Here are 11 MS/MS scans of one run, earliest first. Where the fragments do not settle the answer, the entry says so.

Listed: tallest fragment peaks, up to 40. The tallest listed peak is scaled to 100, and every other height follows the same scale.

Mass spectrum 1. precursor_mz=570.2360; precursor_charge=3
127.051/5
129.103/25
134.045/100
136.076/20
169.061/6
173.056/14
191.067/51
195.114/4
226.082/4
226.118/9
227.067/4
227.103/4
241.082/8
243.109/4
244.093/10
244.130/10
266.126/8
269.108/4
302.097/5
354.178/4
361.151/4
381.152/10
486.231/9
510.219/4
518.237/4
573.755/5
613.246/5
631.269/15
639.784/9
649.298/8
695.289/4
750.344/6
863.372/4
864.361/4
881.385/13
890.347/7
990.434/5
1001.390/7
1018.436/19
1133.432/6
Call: KDQGGYTMHQDQEGD
Reliability: secure, 99%
Alternative assignments: -
Elemental formula: C68H101N21O29S
Cleavage: one end was not made by the enzyme
Marked peaks: 134.045: y1 | 136.076: imm(Y) | 173.056: y2-H2O | 191.067: y2 | 226.118: b2-H2O | 227.103: b2-NH3 | 243.109: int(QGG) | 244.093: int(DQ) | 244.130: b2 | 266.126: int(HQ) | 269.108: int(MH) | 302.097: y3-H2O | 354.178: b3-H2O | 381.152: int(HQD) | 486.231: b5 | 573.755: b10^2 | 631.269: b11^2 | 649.298: b6 | 750.344: b7 | 863.372: b8-H2O | 864.361: b8-NH3 | 881.385: b8 | 1018.436: b9

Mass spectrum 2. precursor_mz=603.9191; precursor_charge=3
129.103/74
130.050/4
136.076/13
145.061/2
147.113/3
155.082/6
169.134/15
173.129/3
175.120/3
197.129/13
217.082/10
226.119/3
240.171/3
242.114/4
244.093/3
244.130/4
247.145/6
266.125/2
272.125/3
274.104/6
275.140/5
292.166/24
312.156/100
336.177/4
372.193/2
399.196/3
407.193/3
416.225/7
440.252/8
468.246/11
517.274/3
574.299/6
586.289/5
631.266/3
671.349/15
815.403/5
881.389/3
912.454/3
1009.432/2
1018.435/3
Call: KDQGGYTMHQDQEGDT
Reliability: probable, 90%
Alternative assignments: -
Elemental formula: C72H108N22O31S
Cleavage: one end was not made by the enzyme
Marked peaks: 136.076: imm(Y) | 217.082: y2-H2O | 226.119: b2-H2O | 244.130: b2 | 274.104: y3-H2O | 372.193: b3 | 631.266: b11^2 | 881.389: b8 | 1018.435: b9

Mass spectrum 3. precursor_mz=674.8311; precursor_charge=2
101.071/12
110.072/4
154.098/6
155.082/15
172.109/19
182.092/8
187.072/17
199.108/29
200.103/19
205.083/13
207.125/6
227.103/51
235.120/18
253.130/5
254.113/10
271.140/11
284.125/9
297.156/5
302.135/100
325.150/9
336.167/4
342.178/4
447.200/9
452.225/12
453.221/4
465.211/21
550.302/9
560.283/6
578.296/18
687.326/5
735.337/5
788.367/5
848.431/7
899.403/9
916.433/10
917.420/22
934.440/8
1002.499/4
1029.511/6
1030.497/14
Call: QAAAQPHTEIPEG
Reliability: secure, 99%
Alternative assignments: -
Elemental formula: C57H89N17O21
Cleavage: one end was not made by the enzyme
Marked peaks: 101.071: a1 | 110.072: imm(H) | 172.109: a2 | 182.092: b2-H2O | 187.072: y2-H2O | 199.108: int(PE-CO) | 200.103: b2 | 205.083: y2 | 207.125: int(PH-CO) | 227.103: int(PE) | 235.120: int(PH) | 253.130: b3-H2O | 254.113: b3-NH3 | 271.140: b3 | 284.125: y3-H2O | 297.156: int(AQP) | 302.135: y3 | 325.150: b4-NH3 | 336.167: int(PHT) | 342.178: b4 | 452.225: b5-H2O | 465.211: int(PHTE) | 578.296: int(PHTEI) | 687.326: b7-NH3 | 788.367: b8-NH3 | 916.433: b9-H2O | 917.420: b9-NH3 | 934.440: b9 | 1029.511: b10-H2O | 1030.497: b10-NH3

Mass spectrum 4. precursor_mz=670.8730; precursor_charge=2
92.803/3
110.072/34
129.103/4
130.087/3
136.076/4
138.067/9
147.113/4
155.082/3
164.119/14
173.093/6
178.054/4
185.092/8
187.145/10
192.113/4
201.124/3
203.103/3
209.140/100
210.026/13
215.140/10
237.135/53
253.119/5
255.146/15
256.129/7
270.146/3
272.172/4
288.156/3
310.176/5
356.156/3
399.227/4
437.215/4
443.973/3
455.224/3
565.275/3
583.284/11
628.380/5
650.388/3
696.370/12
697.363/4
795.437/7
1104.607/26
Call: HVPGGGSVQIVYK
Reliability: favoured, 70%
Alternative assignments: none of these, outside chance, 30%
Marked peaks: 110.072: imm(H) | 129.103: y1-H2O | 130.087: y1-NH3 | 136.076: imm(Y) | 147.113: y1 | 155.082: int(PG) | 209.140: a2 | 237.135: b2 | 310.176: y2 | 356.156: int(PGGGS) | 455.224: int(PGGGSV) | 650.388: y5 | 1104.607: y11

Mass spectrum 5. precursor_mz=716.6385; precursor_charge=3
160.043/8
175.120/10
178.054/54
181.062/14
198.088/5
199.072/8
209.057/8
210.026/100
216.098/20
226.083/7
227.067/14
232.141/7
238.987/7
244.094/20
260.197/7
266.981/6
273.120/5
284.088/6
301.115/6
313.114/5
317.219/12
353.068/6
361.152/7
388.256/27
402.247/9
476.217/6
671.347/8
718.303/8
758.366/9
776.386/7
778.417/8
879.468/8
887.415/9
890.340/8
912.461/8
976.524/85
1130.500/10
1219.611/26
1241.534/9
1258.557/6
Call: DQGGYTMHQDQEGDTD[Dehydrated]AGLK
Reliability: outside chance, 15%
Alternative assignments: DQGGYTMHQDQEGD[Dehydrated]TDAGLK, outside chance, 15%; DQGGYTMHQD[Dehydrated]QEGDTDAGLK, outside chance, 5%; none of these, favoured, 65%
Marked peaks for the leading candidate: 216.098: a2 | 226.083: b2-H2O | 227.067: b2-NH3 | 244.094: b2 | 260.197: y2 | 273.120: a3 | 284.088: b3-NH3 | 301.115: b3 | 317.219: y3 | 388.256: y4 | 758.366: y8 | 887.415: y9 | 890.340: b8 | 1130.500: y11 | 1241.534: y12-NH3 | 1258.557: y12

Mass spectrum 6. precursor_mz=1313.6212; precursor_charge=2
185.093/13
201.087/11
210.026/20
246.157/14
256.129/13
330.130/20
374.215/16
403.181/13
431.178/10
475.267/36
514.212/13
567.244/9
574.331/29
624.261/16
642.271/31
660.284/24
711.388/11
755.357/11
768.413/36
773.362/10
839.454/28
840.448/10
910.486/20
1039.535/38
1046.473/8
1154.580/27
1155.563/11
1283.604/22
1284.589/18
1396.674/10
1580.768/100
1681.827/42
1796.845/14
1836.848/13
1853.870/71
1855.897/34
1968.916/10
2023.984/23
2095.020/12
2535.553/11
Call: TTAEEAGIGDTPSLEDEAAGHVTQAR
Reliability: secure, 99%
Alternative assignments: -
Elemental formula: C107H172N32O45
Cleavage: one end was not made by the enzyme
Marked peaks: 185.093: b2-H2O | 201.087: int(AE) | 246.157: y2 | 256.129: b3-H2O | 330.130: int(AEE) | 374.215: y3 | 403.181: b4 | 431.178: int(TAEE) | 475.267: y4 | 514.212: b5-H2O | 574.331: y5 | 642.271: b7-H2O | 660.284: b7 | 711.388: y6 | 755.357: b8-H2O | 768.413: y7 | 773.362: b8 | 839.454: y8 | 910.486: y9 | 1039.535: y10 | 1046.473: b11 | 1283.604: y12 | 1396.674: y13 | 1580.768: y15 | 1681.827: y16 | 1796.845: y17 | 1836.848: y18-NH3 | 1853.870: y18 | 2023.984: y20 | 2095.020: y21

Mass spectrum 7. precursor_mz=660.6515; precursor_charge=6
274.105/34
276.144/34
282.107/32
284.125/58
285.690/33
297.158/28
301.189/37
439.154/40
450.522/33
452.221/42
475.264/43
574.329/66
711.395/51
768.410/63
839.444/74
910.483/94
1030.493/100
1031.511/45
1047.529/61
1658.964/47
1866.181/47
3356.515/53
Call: QAAAQPHTEIPEGTTAEEAGIGDTPSLEDEAAGHVTQAR as its M+3 isotope
Reliability: uncertain, 60%
Alternative assignments: none of these, uncertain, 40%
Marked peaks: 274.105: int(GDT) | 284.125: int(PEG) | 297.158: int(AQP) | 452.221: b5-H2O | 475.264: y4 | 574.329: y5 | 711.395: y6 | 768.410: y7 | 839.444: y8 | 910.483: y9 | 1030.493: b10-NH3 | 1047.529: b10

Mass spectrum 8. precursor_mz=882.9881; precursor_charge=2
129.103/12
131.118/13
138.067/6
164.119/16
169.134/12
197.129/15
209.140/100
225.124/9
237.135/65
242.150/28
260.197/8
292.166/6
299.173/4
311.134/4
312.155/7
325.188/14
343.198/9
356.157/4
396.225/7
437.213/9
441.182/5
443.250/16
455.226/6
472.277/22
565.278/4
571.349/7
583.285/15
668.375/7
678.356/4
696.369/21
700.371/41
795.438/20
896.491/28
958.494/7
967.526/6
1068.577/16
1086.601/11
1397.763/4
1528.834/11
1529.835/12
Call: HVPGGGSVQIVYKPVDL
Reliability: uncertain, 60%
Alternative assignments: none of these, uncertain, 40%
Marked peaks: 209.140: a2 | 237.135: b2 | 312.155: int(PVD) | 356.157: int(PGGGS) | 443.250: y4 | 455.226: int(PGGGSV) | 571.349: y5 | 1528.834: y15 | 1529.835: y15 iso1

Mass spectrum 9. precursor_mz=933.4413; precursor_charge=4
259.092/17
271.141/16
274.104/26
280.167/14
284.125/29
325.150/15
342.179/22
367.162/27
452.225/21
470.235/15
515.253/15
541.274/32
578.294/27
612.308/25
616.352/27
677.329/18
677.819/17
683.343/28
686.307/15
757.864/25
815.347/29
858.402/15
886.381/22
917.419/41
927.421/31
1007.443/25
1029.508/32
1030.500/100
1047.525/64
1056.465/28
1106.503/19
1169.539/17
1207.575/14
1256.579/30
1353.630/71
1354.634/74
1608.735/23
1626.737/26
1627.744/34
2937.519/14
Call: unknown

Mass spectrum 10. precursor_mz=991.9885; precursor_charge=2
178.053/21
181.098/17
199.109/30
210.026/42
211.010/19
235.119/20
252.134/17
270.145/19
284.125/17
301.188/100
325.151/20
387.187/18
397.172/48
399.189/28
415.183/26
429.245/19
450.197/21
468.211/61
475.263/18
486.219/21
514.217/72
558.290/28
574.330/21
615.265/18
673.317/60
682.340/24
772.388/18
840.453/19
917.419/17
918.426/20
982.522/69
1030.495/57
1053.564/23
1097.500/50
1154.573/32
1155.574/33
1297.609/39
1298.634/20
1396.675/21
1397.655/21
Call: [Formyl]-STPTAEDVTAPLVDEGAPGK
Reliability: favoured, 80%
Alternative assignments: none of these, outside chance, 20%
Marked peaks: 252.134: int(PTA-H2O) | 270.145: int(PTA) | 301.188: y3 | 387.187: a4 | 397.172: b4-H2O | 399.189: int(PTAE) | 415.183: b4 | 429.245: y5 | 468.211: b5-H2O | 486.219: b5 | 514.217: int(PTAED) | 558.290: y6 | 615.265: b6 | 673.317: y7 | 772.388: y8 | 982.522: y10 | 1053.564: y11

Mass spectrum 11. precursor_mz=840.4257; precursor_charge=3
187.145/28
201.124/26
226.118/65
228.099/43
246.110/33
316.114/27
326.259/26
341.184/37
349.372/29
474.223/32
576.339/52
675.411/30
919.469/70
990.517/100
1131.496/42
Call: TGSIDMVDSPQLATLADEVSASLAK
Reliability: probable, 90%
Alternative assignments: -
Elemental formula: C106H179N27O41S
Cleavage: one end was not made by the enzyme
Marked peaks: 201.124: y2-NH3 | 226.118: int(PQ) | 228.099: b3-H2O | 246.110: b3 | 316.114: int(ADE) | 341.184: b4-H2O | 474.223: b5 | 576.339: y6 | 675.411: y7 | 990.517: y10

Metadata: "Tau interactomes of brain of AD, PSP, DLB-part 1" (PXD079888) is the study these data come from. Species sampled: Homo sapiens. The sample: material: postmortem brain; clinical group: dementia with Lewy bodies; treatment: pull-down with T18 anti-misfolded tau antibody. Cleavage enzyme: trypsin. Run on Q Exactive, fragmented with HCD.